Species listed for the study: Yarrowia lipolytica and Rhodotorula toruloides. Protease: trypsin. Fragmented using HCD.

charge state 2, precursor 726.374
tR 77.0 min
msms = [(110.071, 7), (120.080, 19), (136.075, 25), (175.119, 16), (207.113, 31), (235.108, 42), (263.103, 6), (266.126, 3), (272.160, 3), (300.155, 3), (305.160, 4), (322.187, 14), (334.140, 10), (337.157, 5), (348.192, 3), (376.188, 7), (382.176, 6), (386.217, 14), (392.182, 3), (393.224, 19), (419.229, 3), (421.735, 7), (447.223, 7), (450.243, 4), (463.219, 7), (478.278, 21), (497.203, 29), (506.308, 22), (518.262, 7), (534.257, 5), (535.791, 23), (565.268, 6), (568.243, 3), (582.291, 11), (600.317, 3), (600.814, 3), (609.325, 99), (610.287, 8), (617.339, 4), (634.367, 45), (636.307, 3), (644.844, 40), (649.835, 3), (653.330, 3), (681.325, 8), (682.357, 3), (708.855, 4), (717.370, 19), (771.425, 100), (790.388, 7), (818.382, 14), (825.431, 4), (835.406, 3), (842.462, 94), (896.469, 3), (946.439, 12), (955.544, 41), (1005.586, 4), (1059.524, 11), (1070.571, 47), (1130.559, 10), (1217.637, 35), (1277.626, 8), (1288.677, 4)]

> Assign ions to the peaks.
mz,ion
110.07,imm H
120.08,imm F
136.08,imm Y
175.12,y1
207.11,a2
235.11,b2
263.10,FD internal
266.13,HQ internal
300.16,DLA internal
305.16,y2-NH3
322.19,y2
334.14,AFD internal
376.19,FDL internal
382.18,b3
386.22,y6 2+
393.22,y3
421.74,y7 2+
447.22,AFDL internal
450.24,LAHQ internal
478.28,y8 2+
497.20,b4
506.31,y4
535.79,y9 2+
582.29,a5
600.32,y10-H2O 2+
600.81,y10-NH3 2+
609.33,y10 2+
610.29,b5
617.34,y5-NH3
634.37,y5
644.84,y11 2+
653.33,a6
681.33,b6
717.37,precursor-H2O 2+
771.43,y6
790.39,a7
818.38,b7
825.43,y7-NH3
842.46,y7
946.44,b8
955.54,y8
1059.52,b9
1070.57,y9
1130.56,b10
1217.64,y10
1277.63,b11
1288.68,y11

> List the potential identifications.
{"YAFDLAHQLAFR": "confident"}

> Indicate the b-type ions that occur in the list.
b2, b3, b4, b5, b6, b7, b8, b9, b10 and b11.

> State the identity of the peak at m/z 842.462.
The annotation at m/z 842.462 is y7, which stands for the last 7 residues (AHQLAFR), charge 1+.

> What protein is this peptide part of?
Cytochrome b-c1 complex subunit 2, mitochondrial (FGENESH: predicted gene_17.68, A0A0K3CP13, Rhodotorula toruloides), residues 161 to 172; it is shared, with other genes numbering 2.

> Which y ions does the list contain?
y1, y2, y3, y4, y5, y6, y7, y8, y9, y10 and y11.